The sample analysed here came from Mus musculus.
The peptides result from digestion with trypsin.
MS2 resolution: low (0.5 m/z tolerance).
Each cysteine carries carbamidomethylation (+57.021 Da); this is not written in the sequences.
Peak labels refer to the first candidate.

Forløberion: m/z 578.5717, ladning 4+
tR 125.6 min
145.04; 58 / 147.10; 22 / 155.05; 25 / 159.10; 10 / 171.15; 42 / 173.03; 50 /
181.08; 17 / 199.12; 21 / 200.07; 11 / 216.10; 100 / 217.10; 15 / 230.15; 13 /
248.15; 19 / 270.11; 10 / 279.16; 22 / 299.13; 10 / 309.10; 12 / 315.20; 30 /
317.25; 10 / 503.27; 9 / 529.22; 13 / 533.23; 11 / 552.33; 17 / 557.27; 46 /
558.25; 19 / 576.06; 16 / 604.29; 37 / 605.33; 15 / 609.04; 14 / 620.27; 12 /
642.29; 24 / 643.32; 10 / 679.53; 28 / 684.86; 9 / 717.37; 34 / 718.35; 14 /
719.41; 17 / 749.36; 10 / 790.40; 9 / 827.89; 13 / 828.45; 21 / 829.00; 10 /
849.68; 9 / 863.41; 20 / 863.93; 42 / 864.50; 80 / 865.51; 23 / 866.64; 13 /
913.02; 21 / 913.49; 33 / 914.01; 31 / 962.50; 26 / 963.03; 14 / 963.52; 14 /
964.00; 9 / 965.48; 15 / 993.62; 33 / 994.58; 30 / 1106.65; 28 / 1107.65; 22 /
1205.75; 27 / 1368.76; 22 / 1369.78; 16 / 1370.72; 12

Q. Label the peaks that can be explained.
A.
147.10,y1
248.15,y2
533.23,y4
604.29,y5
717.37,y6
864.50,y7
993.62,y8
1368.76,y11
749.36,y12^2
828.45,y14^2
863.93,y15^2
913.49,y16^2
962.50,y17^2
642.29,y17^3
173.03,b2
230.15,y2-H2O
155.05,b2-H2O
145.04,a2
684.86,y11^2 or y18^3
1106.65,y9 or b11
1205.75,y10 or b12
605.33,y5 iso1
718.35,y6 iso1
865.51,y7 iso1
1369.78,y11 iso1

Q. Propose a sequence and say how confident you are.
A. ATSQVVAGTKYVIEFIARETK, probability 99%

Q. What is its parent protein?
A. Kininogen-1 (Kng1, O08677), residues 306 to 326.

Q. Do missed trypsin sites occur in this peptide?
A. 2 (after K10 and R18).